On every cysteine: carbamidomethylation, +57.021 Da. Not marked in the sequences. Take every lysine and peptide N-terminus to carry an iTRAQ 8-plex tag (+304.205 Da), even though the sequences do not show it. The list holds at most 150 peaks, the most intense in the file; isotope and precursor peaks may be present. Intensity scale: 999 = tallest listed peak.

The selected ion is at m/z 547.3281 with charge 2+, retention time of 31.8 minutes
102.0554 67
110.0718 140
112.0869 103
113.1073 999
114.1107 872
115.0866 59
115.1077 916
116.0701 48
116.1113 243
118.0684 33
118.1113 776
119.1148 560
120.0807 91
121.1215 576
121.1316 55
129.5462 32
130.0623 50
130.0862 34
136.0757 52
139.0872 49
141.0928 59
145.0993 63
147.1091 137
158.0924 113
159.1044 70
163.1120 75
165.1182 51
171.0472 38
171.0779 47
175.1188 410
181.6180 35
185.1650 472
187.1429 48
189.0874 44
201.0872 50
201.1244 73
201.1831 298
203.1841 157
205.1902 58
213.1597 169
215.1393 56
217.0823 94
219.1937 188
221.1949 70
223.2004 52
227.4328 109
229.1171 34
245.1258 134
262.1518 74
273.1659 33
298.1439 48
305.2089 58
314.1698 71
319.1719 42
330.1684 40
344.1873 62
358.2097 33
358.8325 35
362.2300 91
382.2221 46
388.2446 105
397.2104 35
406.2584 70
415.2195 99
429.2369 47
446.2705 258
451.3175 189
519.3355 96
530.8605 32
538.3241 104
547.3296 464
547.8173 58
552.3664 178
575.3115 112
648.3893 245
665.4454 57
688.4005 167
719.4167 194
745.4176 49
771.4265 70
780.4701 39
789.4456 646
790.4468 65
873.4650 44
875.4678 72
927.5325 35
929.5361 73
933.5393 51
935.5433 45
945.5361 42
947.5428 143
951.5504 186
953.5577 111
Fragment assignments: 175.1188 is y1, 262.1518 is y2, 446.2705 is y4, 575.3115 is y5, 688.4005 is y6, 406.2584 is b1, 519.3355 is b2, 648.3893 is b3, 719.4167 is b4, 158.0924 is y1-17, 245.1258 is y2-17, 358.2097 is y3-17, 429.2369 is y4-17, 538.3241 is precursor-18^2+, 547.3296 is precursor^2+, 314.1698 is int. LEA, 102.0554 is immonium E, 112.0869 is immonium R-17, 305.2089 is intact tag, 113.1073 is tag reporter, 114.1107 is tag reporter, 115.1077 is tag reporter, 116.1113 is tag reporter, 118.1113 is tag reporter, 119.1148 is tag reporter, 121.1215 is tag reporter
Possible identities:
#1 TLEAISR: fairly confident
Monoisotopic mass: 1092.6446 Da | Precursor error: -2.7 ppm | Matched intensity: 56% | Measured neutral mass: 1092.642 Da | Stretches of unproven order: none

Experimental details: The sample derives from Capra hircus. Recorded for this sample: strain: Anhui white goat; material: ovary; itraq mix: prepubertal and pubertal ovaries. Proteolytic enzyme: trypsin. The spectra were recorded on Q Exactive HF.